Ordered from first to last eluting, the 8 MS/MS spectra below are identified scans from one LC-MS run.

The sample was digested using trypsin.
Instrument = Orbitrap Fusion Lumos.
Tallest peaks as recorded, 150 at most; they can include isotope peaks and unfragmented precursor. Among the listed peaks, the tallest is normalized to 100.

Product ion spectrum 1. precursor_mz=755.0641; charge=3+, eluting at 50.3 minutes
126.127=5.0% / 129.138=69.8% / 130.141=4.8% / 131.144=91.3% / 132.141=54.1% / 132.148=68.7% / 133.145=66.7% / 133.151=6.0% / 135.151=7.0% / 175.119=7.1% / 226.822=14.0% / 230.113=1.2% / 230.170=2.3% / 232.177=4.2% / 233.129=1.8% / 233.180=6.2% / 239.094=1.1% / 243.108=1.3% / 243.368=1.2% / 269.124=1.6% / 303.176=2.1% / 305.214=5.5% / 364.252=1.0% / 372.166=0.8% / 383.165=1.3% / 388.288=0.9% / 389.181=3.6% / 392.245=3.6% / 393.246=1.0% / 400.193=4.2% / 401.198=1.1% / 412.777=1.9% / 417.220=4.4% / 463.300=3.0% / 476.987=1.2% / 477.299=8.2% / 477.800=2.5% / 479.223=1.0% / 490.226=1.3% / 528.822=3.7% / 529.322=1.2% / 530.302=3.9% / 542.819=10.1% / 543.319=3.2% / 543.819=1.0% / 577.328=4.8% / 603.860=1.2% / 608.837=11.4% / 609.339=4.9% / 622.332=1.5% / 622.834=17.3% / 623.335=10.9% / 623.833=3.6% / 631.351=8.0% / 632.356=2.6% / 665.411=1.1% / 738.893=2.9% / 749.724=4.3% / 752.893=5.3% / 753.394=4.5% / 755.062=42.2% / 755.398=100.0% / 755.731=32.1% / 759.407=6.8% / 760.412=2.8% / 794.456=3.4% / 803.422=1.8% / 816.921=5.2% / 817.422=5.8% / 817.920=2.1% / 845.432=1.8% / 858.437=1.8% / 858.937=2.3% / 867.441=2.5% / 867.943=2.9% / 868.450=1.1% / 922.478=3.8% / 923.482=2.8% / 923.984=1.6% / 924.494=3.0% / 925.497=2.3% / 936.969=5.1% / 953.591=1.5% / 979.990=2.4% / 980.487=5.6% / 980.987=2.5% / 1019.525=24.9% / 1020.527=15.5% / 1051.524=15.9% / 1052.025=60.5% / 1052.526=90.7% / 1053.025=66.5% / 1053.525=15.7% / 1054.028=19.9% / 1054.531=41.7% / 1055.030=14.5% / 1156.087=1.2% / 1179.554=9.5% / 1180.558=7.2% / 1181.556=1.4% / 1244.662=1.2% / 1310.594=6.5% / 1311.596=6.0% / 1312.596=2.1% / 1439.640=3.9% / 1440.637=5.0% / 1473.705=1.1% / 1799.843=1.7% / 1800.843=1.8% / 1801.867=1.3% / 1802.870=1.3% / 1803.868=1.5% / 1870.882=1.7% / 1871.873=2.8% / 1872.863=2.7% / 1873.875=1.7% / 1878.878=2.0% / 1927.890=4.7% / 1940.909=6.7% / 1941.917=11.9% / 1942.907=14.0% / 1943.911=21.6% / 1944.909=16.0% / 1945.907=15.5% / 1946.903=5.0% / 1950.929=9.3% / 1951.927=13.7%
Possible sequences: {"[TMTpro]-SK[TMTpro]EMC[Carbamidomethyl]PYQTLNQR": 0.99}
Fragment annotation:
- 126.127: reporter ion
- 129.138: reporter ion
- 130.141: reporter ion
- 131.144: reporter ion
- 132.141: reporter ion
- 132.148: reporter ion
- 133.145: reporter ion
- 133.151: reporter ion
- 135.151: reporter ion
- 175.119: y1
- 303.176: y2
- 305.214: whole tag
- 364.252: a1
- 389.181: PYQ internal
- 392.245: b1
- 393.246: b1 iso1
- 400.193: y3-NH3
- 401.198: y3-NH3 iso1
- 412.777: b2++
- 417.220: y3
- 477.299: b3++
- 477.800: b3++ iso1
- 490.226: PYQT internal
- 530.302: y4
- 542.819: b4++
- 543.319: b4++ iso1
- 543.819: b4++ iso2
- 622.834: b5++
- 623.335: b5++ iso1
- 623.833: b5++ iso2
- 631.351: y5
- 632.356: y5 iso1
- 752.893: b7++
- 753.394: b7++ iso1
- 755.062: prec+++
- 755.398: prec+++ iso1
- 755.731: prec+++ iso2
- 759.407: y6
- 760.412: y6 iso1
- 816.921: b8++
- 817.422: b8++ iso1
- 817.920: b8++ iso2
- 858.437: b9-H2O++
- 858.937: b9-NH3++
- 867.441: b9++
- 867.943: b9++ iso1
- 868.450: b9++ iso2
- 922.478: y7
- 923.482: y7 iso1
- 953.591: b3
- 1019.525: y8
- 1020.527: y8 iso1
- 1179.554: y9
- 1180.558: y9 iso1
- 1181.556: y9 iso2
- 1244.662: b5
- 1310.594: y10
- 1311.596: y10 iso1
- 1312.596: y10 iso2
- 1439.640: y11
- 1440.637: y11 iso1

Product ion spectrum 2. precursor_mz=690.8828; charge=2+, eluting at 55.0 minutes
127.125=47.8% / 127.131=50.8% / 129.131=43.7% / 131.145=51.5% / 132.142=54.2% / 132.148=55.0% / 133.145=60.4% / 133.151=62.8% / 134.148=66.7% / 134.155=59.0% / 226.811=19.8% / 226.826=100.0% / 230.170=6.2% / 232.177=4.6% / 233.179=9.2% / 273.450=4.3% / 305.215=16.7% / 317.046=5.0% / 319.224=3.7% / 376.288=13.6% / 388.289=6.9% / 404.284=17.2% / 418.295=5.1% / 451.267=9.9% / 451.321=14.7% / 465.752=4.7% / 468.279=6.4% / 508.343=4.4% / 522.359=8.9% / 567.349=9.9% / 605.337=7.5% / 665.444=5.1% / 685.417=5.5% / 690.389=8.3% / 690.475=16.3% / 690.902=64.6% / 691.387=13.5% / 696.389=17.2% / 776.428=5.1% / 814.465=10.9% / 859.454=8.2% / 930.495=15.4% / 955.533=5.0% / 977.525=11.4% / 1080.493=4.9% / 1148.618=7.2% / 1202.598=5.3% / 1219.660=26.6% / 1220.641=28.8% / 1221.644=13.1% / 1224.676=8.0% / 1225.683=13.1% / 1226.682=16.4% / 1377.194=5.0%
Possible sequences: {"[TMTpro]-YHPLDIYR": 0.85}
Fragment annotation:
- 127.125: reporter ion
- 127.131: reporter ion
- 129.131: reporter ion
- 131.145: reporter ion
- 132.142: reporter ion
- 132.148: reporter ion
- 133.145: reporter ion
- 133.151: reporter ion
- 134.148: reporter ion
- 134.155: reporter ion
- 305.215: whole tag
- 451.267: y3
- 465.752: b5++
- 468.279: b1
- 605.337: b2
- 776.428: y6
- 930.495: b5

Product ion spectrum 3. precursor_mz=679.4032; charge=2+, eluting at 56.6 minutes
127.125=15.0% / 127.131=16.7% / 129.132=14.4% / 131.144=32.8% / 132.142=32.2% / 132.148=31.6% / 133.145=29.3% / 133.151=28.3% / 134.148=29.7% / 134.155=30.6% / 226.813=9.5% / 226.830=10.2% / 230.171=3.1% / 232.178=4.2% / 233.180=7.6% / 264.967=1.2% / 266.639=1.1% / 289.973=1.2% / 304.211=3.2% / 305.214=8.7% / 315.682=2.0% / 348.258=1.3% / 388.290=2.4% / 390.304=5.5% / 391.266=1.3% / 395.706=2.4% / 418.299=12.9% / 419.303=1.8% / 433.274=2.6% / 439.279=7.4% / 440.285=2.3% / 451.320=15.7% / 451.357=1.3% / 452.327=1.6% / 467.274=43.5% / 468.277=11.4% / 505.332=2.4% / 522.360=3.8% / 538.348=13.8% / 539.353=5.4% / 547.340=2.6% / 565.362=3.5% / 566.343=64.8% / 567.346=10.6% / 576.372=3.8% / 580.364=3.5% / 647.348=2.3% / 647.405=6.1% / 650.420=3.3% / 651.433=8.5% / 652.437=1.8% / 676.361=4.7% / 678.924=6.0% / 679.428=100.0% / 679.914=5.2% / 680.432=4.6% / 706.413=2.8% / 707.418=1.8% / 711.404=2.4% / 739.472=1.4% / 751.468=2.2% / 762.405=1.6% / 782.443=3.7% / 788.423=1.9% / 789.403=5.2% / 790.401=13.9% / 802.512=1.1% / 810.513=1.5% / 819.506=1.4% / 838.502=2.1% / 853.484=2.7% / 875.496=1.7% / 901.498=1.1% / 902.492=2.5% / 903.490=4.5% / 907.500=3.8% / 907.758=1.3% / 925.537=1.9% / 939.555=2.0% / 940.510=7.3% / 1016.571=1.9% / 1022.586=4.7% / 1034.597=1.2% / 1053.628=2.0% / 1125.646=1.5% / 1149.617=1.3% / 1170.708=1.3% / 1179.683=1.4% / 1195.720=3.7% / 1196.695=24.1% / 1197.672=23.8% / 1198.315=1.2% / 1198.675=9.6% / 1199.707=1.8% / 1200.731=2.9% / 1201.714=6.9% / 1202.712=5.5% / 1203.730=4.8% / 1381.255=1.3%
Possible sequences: {"[TMTpro]-ISAAMEK[TMTpro]": 0.99}
Fragment annotation:
- 127.125: reporter ion
- 127.131: reporter ion
- 129.132: reporter ion
- 131.144: reporter ion
- 132.142: reporter ion
- 132.148: reporter ion
- 133.145: reporter ion
- 133.151: reporter ion
- 134.148: reporter ion
- 134.155: reporter ion
- 305.214: whole tag
- 390.304: a1
- 418.299: b1
- 419.303: b1 iso1
- 451.320: y1
- 452.327: y1 iso1
- 505.332: b2
- 576.372: b3
- 580.364: y2
- 647.405: b4
- 711.404: y3
- 782.443: y4
- 853.484: y5
- 940.510: y6

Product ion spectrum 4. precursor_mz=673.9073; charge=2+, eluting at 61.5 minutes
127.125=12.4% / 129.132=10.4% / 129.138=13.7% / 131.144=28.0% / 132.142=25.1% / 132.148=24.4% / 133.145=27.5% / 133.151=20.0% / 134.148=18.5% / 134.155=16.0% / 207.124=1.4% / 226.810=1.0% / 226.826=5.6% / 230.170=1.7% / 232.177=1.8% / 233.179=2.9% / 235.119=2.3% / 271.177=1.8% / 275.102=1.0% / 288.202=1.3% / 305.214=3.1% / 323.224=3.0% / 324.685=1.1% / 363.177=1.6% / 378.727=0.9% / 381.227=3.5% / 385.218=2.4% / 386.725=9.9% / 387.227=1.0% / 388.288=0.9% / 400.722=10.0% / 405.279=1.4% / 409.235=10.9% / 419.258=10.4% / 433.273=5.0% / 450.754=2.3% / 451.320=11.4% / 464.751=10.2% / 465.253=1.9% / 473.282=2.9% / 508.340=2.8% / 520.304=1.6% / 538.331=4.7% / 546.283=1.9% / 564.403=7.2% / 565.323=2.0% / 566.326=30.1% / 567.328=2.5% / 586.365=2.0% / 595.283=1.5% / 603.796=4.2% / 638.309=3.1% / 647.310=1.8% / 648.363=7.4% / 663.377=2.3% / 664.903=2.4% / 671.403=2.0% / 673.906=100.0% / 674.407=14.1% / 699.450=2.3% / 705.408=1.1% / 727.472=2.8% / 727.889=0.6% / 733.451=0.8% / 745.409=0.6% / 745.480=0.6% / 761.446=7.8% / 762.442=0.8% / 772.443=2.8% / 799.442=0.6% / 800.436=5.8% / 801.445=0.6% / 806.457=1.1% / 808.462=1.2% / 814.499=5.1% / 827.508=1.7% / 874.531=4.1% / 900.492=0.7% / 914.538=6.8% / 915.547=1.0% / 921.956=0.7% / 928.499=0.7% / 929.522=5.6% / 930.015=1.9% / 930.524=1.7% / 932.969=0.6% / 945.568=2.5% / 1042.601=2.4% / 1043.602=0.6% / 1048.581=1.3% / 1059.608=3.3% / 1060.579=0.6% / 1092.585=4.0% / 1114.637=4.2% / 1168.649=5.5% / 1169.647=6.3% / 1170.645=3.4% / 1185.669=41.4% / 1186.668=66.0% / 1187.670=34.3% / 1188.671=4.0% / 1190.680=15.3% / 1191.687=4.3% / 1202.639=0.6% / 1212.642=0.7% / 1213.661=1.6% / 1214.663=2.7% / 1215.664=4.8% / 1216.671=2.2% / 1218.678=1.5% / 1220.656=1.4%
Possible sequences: {"[TMTpro]-QSQLLANLR": 0.90}
Fragment annotation:
- 127.125: reporter ion
- 129.132: reporter ion
- 129.138: reporter ion
- 131.144: reporter ion
- 132.142: reporter ion
- 132.148: reporter ion
- 133.145: reporter ion
- 133.151: reporter ion
- 134.148: reporter ion
- 134.155: reporter ion
- 271.177: y2-NH3
- 288.202: y2
- 305.214: whole tag
- 385.218: y3-NH3
- 405.279: a1
- 433.273: b1
- 473.282: y4
- 520.304: b2
- 586.365: y5
- 648.363: b3
- 664.903: prec-H2O++
- 673.906: prec++
- 674.407: prec++ iso1
- 699.450: y6
- 733.451: a4
- 761.446: b4
- 827.508: y7
- 874.531: b5
- 914.538: y8
- 915.547: y8 iso1
- 945.568: b6
- 1059.608: b7
Probable co-eluting peptide: [TMTpro]-NFPHQYDSYLK[TMTpro] (3+), giving y1 451.320, y2 564.403, b2 566.326, b3 663.377, b4 800.436, y4 814.499, b5 928.499, y5 929.522, y6 1092.585

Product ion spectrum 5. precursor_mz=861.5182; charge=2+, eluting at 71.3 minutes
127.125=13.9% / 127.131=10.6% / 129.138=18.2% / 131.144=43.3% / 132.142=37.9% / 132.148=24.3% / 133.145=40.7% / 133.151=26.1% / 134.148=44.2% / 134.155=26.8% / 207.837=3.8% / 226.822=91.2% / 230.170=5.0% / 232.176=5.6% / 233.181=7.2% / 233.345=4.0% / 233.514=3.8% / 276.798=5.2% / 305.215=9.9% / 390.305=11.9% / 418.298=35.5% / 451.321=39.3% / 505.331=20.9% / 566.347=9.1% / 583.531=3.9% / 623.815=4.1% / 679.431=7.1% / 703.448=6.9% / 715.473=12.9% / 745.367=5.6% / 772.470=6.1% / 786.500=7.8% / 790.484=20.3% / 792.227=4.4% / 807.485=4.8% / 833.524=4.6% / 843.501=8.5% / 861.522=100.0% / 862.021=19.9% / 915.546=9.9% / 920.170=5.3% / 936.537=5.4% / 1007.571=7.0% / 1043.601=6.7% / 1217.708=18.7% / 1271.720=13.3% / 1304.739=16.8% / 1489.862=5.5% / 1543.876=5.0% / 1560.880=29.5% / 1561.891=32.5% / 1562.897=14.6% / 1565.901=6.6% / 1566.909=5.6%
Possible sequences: {"[TMTpro]-LSPIAEQLDK[TMTpro]": 0.99}
Fragment annotation:
- 127.125: reporter ion
- 127.131: reporter ion
- 129.138: reporter ion
- 131.144: reporter ion
- 132.142: reporter ion
- 132.148: reporter ion
- 133.145: reporter ion
- 133.151: reporter ion
- 134.148: reporter ion
- 134.155: reporter ion
- 305.215: whole tag
- 390.305: a1
- 418.298: b1
- 451.321: y1
- 505.331: b2
- 566.347: y2
- 679.431: y3
- 715.473: b4
- 786.500: b5
- 807.485: y4
- 861.522: prec++
- 862.021: prec++ iso1
- 915.546: b6
- 936.537: y5
- 1007.571: y6
- 1043.601: b7
- 1217.708: y8
- 1271.720: b9
- 1304.739: y9

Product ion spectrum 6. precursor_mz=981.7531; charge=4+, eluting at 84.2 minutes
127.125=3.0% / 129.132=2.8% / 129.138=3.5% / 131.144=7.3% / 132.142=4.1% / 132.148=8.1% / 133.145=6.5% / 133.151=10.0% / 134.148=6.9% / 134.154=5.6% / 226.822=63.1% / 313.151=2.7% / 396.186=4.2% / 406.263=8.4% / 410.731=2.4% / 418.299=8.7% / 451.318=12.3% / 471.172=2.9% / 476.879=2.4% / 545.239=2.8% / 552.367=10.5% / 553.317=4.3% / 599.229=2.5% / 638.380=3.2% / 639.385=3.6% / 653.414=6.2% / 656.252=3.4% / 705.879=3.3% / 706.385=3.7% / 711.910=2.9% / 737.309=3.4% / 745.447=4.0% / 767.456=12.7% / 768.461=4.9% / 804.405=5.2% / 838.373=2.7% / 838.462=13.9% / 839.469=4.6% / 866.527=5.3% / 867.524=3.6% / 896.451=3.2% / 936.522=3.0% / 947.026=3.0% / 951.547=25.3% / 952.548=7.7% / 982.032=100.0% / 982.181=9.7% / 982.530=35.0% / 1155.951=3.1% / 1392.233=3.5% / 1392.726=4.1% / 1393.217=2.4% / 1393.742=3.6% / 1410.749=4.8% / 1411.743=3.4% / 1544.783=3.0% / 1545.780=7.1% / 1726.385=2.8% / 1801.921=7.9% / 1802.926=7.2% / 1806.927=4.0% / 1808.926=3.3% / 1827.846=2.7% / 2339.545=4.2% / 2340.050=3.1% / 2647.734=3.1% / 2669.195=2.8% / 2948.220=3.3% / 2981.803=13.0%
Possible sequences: {"[TMTpro]-TPTSFLPEEDQGVFM[Oxidation]TTAQLPSGATMVNTTK[TMTpro]": 0.90}
Fragment annotation:
- 127.125: reporter ion
- 129.132: reporter ion
- 129.138: reporter ion
- 131.144: reporter ion
- 132.142: reporter ion
- 132.148: reporter ion
- 133.145: reporter ion
- 133.151: reporter ion
- 134.148: reporter ion
- 134.154: reporter ion
- 313.151: PSGA internal
- 406.263: b1
- 451.318: y1
- 471.172: PEED internal
- 545.239: PSGATM internal
- 552.367: y2
- 599.229: PEEDQ internal
- 653.414: y3
- 656.252: PEEDQG internal
- 705.879: y11++
- 706.385: y11++ iso1
- 767.456: y4
- 768.461: y4 iso1
- 838.462: b5
- 839.469: b5 iso1
- 866.527: y5
- 867.524: y5 iso1
- 951.547: b6
- 952.548: b6 iso1
- 1410.749: y11
- 1411.743: y11 iso1

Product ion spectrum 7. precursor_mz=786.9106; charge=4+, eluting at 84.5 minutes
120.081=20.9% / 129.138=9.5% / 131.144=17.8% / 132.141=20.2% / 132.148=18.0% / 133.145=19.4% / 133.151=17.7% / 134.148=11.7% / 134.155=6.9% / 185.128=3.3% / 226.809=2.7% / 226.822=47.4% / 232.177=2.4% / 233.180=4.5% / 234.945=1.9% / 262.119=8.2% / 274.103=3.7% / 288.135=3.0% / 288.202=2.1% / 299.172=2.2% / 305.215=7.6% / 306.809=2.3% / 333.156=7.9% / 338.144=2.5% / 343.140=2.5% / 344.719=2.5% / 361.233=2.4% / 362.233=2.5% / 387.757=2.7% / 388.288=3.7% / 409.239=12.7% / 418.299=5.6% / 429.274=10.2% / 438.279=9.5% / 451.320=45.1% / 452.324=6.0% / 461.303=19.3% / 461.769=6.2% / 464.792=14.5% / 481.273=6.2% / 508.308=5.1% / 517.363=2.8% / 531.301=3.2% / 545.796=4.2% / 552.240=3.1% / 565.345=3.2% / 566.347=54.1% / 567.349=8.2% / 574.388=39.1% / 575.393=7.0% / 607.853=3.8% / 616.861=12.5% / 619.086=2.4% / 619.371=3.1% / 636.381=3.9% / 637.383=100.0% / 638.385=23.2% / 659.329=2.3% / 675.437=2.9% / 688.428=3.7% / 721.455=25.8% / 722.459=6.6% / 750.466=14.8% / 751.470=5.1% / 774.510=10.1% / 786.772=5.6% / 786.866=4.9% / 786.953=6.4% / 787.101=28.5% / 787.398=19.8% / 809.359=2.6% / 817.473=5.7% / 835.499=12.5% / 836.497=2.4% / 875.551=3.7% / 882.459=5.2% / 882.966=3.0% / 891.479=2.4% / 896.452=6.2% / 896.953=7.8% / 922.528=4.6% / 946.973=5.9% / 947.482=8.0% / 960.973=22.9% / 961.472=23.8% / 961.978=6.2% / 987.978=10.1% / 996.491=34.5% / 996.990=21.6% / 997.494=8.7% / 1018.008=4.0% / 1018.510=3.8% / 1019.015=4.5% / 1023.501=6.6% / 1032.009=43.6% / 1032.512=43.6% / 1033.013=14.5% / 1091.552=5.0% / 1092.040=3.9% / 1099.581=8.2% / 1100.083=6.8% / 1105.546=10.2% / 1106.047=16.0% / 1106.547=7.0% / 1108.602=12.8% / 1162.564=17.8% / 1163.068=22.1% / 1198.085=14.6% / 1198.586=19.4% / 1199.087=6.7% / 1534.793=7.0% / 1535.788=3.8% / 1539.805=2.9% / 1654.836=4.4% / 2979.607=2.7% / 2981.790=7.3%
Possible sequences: {"[TMTpro]-GVLFNSGEFNGLDHEAAFNAIADK[TMTpro]": 0.99}
Fragment annotation:
- 120.081: Imm-F
- 129.138: reporter ion
- 131.144: reporter ion
- 132.141: reporter ion
- 132.148: reporter ion
- 133.145: reporter ion
- 133.151: reporter ion
- 134.148: reporter ion
- 134.155: reporter ion
- 185.128: AI internal
- 262.119: FN internal
- 274.103: SGE internal
- 299.172: NAI internal
- 305.215: whole tag
- 333.156: AFN internal
- 338.144: HEA internal
- 362.233: b1
- 451.320: y1
- 452.324: y1 iso1
- 461.303: b2
- 566.347: y2
- 567.349: y2 iso1
- 574.388: b3
- 575.393: b3 iso1
- 619.371: y3-H2O
- 637.383: y3
- 638.385: y3 iso1
- 721.455: b4
- 722.459: b4 iso1
- 750.466: y4
- 751.470: y4 iso1
- 835.499: b5
- 836.497: b5 iso1
- 896.452: b14++
- 896.953: b14++ iso1
- 922.528: b6
- 960.973: b15++
- 961.472: b15++ iso1
- 961.978: b15++ iso2
- 987.978: b16-NH3++
- 996.491: b16++
- 996.990: b16++ iso1
- 997.494: b16++ iso2
- 1023.501: b17-NH3++
- 1032.009: b17++
- 1032.512: b17++ iso1
- 1033.013: b17++ iso2
- 1105.546: b18++
- 1106.047: b18++ iso1
- 1106.547: b18++ iso2
- 1108.602: b8
- 1162.564: b19++
- 1163.068: b19++ iso1
- 1198.085: b20++
- 1198.586: b20++ iso1
- 1199.087: b20++ iso2
- 1539.805: b12
- 1654.836: b13

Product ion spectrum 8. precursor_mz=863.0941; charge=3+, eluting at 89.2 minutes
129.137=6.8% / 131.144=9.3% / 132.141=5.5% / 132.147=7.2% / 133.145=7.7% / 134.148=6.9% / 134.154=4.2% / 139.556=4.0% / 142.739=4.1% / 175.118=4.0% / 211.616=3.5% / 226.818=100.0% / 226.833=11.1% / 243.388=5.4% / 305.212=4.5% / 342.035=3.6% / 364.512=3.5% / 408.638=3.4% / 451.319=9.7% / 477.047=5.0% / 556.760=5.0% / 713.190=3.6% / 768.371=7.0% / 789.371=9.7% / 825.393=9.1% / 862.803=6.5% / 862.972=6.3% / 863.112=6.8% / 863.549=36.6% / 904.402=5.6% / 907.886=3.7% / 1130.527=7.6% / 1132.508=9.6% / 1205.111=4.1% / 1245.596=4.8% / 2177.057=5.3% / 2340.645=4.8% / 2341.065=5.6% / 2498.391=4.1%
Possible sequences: {"[TMTpro]-MNSMGFTGVLIDLDSPESVDR": 0.90}
Fragment annotation:
- 129.137: reporter ion
- 131.144: reporter ion
- 132.141: reporter ion
- 132.147: reporter ion
- 133.145: reporter ion
- 134.148: reporter ion
- 134.154: reporter ion
- 175.118: y1
- 305.212: whole tag
- 768.371: b4
- 789.371: y7
- 825.393: b5
- 904.402: y8
- 1130.527: b8
- 1132.508: y10
- 1245.596: y11